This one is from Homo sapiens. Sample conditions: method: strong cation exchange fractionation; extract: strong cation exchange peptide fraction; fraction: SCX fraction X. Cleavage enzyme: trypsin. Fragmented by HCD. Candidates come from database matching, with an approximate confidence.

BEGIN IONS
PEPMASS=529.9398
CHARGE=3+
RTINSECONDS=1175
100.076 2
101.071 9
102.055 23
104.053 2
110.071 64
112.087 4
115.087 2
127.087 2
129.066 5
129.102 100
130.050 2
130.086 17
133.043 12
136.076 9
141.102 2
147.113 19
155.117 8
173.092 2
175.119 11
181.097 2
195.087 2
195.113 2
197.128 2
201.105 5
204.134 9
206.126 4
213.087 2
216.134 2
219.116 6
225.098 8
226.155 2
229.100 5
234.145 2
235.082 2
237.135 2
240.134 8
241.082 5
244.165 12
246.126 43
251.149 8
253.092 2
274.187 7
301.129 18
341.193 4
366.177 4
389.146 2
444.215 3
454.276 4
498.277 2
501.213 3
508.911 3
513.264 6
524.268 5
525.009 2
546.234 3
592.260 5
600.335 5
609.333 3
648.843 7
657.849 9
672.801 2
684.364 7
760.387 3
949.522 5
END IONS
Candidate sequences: {"C[Carbamidomethyl]IN[Deamidated]HLHKTELHGK": "99%"}
Calculated monoisotopic mass: 1586.7987 Da
Error: -0.7 ppm
Share of listed intensity explained: 63%
Backbone bonds with an ion: 8 of 12
From protein: Scaffold attachment factor B1 (SAFB, Q15424)
Location: 463-475
Taxon: Homo sapiens
Order not shown by the fragments: C1-I2, H4-L5, H6-K7, T8-E9
Ions assigned: 129.10 -> y(1)-H2O, 110.07 -> immonium H, 246.13 -> a(2), 102.06 -> immonium E, 147.11 -> y(1), 130.09 -> y(1)-NH3, 133.04 -> a(1), 204.13 -> y(2), 657.85 -> y(11)²⁺, 648.84 -> y(11)-H2O²⁺, 684.36 -> y(6), 524.27 -> parent-NH3³⁺, 600.34 -> y(10)²⁺, 949.52 -> y(8), 366.18 -> internal IN[Deamidated]H, 454.28 -> y(4), 341.19 -> y(3), 444.22 -> b(7)-NH3²⁺, 389.15 -> b(3)